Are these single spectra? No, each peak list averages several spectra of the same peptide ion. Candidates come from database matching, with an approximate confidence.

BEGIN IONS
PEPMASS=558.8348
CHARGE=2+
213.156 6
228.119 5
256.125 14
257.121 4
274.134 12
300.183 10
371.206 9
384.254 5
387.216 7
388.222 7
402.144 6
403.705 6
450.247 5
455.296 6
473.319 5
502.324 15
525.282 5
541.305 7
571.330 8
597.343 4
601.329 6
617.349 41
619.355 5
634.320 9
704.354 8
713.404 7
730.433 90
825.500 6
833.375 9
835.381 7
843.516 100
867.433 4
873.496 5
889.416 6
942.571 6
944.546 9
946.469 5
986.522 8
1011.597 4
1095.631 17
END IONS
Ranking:
1. SSVLLDTIIR - 99%
Modifications: none; Calculated mass: 1115.6550 Da; Backbone bonds with an ion: 5 of 9; Order not fixed by the main ion series: T7-R10
Fragment matches: 213.156 -> int VL | 256.125 -> b3-H2O+ | 274.134 -> b3+ | 300.183 -> int SVL | 384.254 -> y3-NH3+ | 387.216 -> b4+ | 502.324 -> y4+ | 617.349 -> y5+ | 713.404 -> y6-NH3+ | 730.433 -> y6+ | 825.500 -> y7-H2O+ | 843.516 -> y7+ | 942.571 -> y8+ | 1011.597 -> y9-H2O+

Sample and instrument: Source organism: Zea mays. Fragmentation mode: CID.